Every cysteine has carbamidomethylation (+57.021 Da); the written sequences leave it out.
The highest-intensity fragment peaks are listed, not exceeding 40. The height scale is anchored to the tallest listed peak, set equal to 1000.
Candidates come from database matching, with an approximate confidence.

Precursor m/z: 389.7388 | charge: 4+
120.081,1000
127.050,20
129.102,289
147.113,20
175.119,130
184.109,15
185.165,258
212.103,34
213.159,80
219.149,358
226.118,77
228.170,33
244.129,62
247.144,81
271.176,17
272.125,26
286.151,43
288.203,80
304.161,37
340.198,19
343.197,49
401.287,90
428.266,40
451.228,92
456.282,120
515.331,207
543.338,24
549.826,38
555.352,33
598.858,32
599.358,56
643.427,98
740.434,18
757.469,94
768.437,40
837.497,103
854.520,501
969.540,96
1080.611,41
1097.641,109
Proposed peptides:
1. FVLVKDPNKNILR 0.99
Mods: none
Formula: C72H122N20O18
Error: +1.0 ppm
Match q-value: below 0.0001
Protein: Eukaryotic translation initiation factor 3 subunit D (SMACR_00329, A0A8S9A703)
Precursor neutral mass: 1554.926 Da
Stretches of unproven order: F1-V2
Identified fragments: 120.081 = immonium F, 854.520 = y7, 219.149 = a2, 185.165 = internal VL-CO, 515.331 = y4, 175.119 = y1, 456.282 = internal LVKD, 1097.641 = y9, 837.497 = y7-NH3, 643.427 = y5, 969.540 = y8, 757.469 = y6, 401.287 = y3, 247.144 = b2, 288.203 = y2, 213.159 = internal VL, 244.129 = internal KD, 343.197 = b6-NH3 2+, 1080.611 = y9-NH3, 212.103 = internal PN, 228.170 = internal VK, 598.858 = y10 2+, 340.198 = internal PNK, 740.434 = y6-NH3, 271.176 = y2-NH3, 184.109 = internal PN-CO

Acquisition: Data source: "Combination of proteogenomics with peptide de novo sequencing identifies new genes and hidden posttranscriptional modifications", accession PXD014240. Species sampled: Sordaria macrospora. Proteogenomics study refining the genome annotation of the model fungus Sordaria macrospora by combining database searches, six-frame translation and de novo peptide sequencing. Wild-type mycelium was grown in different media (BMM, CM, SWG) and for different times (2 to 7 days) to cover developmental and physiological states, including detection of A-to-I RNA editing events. Recorded for this sample: strain: R19027 (wild type); genotype: wild type; genome: PRJNA391581; material: mycelium; time: 7 days; medium: BMM liquid medium; method: trypsin digestion, pH 8. Digestion: trypsin.